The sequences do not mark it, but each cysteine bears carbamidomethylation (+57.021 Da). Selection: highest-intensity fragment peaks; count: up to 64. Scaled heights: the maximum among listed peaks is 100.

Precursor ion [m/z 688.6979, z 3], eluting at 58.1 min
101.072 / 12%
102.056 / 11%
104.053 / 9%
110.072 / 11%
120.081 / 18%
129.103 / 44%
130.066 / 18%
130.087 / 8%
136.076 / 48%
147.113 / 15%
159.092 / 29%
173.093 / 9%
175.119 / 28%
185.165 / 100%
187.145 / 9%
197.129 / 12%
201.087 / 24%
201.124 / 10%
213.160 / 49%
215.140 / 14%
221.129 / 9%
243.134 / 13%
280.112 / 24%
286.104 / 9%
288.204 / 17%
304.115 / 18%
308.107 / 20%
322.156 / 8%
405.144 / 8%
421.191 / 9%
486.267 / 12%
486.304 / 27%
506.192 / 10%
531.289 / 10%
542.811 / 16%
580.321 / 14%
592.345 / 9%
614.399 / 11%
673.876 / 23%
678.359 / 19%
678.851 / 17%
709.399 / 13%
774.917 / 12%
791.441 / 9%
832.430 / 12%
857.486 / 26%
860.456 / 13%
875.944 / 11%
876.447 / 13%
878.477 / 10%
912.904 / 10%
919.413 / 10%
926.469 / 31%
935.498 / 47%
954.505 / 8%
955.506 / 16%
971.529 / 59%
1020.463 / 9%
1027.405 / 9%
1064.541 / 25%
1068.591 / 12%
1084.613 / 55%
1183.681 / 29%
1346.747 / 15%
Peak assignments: 102.056: imm(E); 104.053: imm(M); 136.076: imm(Y); 175.119: y1; 185.165: a2; 187.145: internal LT-28; 197.129: internal LT-18; 213.160: b2; 215.140: internal LT; 286.104: internal TSD-18; 288.204: y2; 304.115: internal TSD; 405.144: internal SDMA; 486.267: y9(2+); 486.304: y4; 542.811: y10(2+); 592.345: y11(2+); 614.399: y5; 673.876: y12(2+); 709.399: y13(2+); 774.917: y14(2+); 832.430: y15(2+); 857.486: y8; 875.944: y16(2+); 876.447: y16(2+) M+1; 926.469: y17(2+); 954.505: y9-17; 971.529: y9; 1084.613: y10; 1183.681: y11; 1346.747: y12
Peptide call: VLTSDMAYVINGGEKPTIR
Reliability: firm, 99%
Mods: none
Molecular formula: C90H150N24O29S
Precursor mass error: -0.1 ppm
Share of listed intensity explained: 58%
Neutral mass: 2063.072 Da
Looks chimeric with: EALEGSLFEVQR (2+, m/z 689.36): 201.087: b2; 531.289: y4; 678.359: y5; 791.441: y6; 878.477: y7; 935.498: y8; 1064.541: y9

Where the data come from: The sample analysed here came from Homo sapiens. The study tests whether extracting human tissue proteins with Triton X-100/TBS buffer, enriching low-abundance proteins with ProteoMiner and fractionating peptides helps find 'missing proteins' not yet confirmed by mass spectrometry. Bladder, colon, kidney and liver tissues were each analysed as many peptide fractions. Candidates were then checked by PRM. Recorded for this sample: material: kidney tissue; method: LC-MS/MS, Q Exactive HF. Peptide fragmentation: HCD.